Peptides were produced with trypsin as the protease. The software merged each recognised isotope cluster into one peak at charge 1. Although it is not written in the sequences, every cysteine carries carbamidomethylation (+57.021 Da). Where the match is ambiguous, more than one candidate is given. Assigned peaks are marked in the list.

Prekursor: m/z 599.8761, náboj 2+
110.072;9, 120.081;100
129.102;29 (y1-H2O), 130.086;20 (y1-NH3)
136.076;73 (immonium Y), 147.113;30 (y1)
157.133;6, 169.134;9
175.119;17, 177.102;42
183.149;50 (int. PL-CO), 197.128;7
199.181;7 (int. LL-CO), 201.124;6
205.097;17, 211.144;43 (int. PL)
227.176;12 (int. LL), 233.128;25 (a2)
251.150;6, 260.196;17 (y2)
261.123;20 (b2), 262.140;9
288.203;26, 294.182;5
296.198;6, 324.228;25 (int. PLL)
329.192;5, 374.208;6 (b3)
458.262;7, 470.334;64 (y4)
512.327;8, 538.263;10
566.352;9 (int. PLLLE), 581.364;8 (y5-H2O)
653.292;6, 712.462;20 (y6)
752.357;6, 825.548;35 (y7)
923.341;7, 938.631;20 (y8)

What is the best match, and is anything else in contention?
YPLLLEPLLK - almost certain, 99%